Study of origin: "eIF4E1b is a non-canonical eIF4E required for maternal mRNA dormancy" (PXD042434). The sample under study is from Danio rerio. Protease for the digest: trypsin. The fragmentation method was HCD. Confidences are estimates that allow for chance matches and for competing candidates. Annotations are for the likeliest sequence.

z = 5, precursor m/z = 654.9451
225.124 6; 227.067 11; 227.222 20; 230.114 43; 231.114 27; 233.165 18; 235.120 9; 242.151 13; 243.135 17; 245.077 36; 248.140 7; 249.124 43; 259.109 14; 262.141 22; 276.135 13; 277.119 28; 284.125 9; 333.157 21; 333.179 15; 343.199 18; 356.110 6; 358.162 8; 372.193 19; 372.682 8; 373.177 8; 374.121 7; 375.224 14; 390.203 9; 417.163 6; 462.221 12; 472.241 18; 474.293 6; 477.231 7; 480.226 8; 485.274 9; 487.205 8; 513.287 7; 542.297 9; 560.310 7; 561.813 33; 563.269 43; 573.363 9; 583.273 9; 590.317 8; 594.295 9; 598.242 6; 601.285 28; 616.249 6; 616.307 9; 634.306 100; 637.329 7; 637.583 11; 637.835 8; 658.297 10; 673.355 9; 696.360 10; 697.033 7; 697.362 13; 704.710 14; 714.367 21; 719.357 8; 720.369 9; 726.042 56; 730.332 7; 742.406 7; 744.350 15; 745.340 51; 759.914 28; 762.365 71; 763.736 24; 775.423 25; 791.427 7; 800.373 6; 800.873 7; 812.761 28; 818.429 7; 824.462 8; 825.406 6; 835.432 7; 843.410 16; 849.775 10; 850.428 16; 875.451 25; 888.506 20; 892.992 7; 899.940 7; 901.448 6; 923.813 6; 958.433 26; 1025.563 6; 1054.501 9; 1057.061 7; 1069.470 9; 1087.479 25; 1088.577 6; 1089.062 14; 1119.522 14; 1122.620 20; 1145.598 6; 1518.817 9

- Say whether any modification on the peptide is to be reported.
  Yes. The peptide carries the following: oxidation on M13.

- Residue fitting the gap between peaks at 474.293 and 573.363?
  Between the peaks lies a gap of 99.070, matching valine (V), for which the residue mass is 99.068.

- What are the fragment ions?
  y2 = 262.141 | y3 = 375.224 | y4 = 474.293 | y5 = 573.363 | y7 = 775.423 | y8 = 888.506 | y9 = 1025.563 | y9 2+ = 513.287 | y10 = 1122.620 | y10 2+ = 561.813 | y14 = 1518.817 | y14 2+ = 759.914 | y18 3+ = 673.355 | y19 3+ = 697.033 | y20 3+ = 726.042 | y21 3+ = 763.736 | y22 3+ = 812.761 | b2 = 277.119 | b3 = 390.203 | b5 = 560.310 | b7 = 835.432 | b2-H2O = 259.109 | b3-H2O = 372.193 | b4-H2O = 485.274 | b5-H2O = 542.297 | a2 = 249.124 | parent 4+ = 818.429 | int(PEG) = 284.125 | int(GFQ) = 333.157 | int(GFQF) = 480.226 | y19 3+ isotope = 697.362

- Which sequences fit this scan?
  {"EFLLGFQFISASM[Oxidation]HKPEGLPHISDVVLDK": "99%"}
Likely also present: TQLEELEDELQATEDAK (3+, m/z 654.65): b2 = 230.114 | y3 = 333.179 | b3 = 343.199 | y4 = 462.221 | b4 = 472.241 | y5 = 563.269 | b5 = 601.285 | y6 = 634.306 | b6 = 714.367 | y7 = 762.365 | b7 = 843.410 | y8 = 875.451 | b9 = 1087.479 | y10 = 1119.522